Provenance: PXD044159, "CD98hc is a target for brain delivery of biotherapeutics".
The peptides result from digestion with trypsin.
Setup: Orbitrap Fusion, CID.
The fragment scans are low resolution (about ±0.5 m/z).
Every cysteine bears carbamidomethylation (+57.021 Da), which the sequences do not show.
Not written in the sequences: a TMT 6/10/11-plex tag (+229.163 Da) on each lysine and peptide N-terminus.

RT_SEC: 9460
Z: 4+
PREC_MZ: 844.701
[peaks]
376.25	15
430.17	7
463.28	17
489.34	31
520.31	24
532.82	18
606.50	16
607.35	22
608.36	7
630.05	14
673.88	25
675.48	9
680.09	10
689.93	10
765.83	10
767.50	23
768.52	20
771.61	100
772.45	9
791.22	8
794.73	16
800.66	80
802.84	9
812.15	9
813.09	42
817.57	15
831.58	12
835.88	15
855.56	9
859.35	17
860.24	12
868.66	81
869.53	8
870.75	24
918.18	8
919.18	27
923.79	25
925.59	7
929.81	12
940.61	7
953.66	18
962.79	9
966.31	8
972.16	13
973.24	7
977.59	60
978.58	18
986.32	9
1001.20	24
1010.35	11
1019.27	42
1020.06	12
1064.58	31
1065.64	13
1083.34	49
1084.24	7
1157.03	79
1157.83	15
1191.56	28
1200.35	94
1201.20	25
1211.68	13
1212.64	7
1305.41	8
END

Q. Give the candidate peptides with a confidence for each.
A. TCAPLAVLQGHSASITSLQFSPLCSGSK
Confidence in the match: confident, 99%
Next best: none

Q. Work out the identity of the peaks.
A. 376.25 is y1, 520.31 is y3, 607.35 is y4, 767.50 is y5, 977.59 is y7, 489.34 is y7++, 1064.58 is y8, 532.82 is y8++, 1211.68 is y9, 606.50 is y9++, 868.66 is b15++, 919.18 is b16++, 1019.27 is b18++, 1083.34 is b19++, 1157.03 is b20++, 1200.35 is b21++, 1305.41 is b23++, 925.59 is b7-NH3, 953.66 is b17-H2O++, 463.28 is y2 or a2, 812.15 is b14++ or y21+++, 962.79 is b17++ or y26+++, 608.36 is y4 M+1, 978.58 is y7 M+1, 1065.64 is y8 M+1, 1212.64 is y9 M+1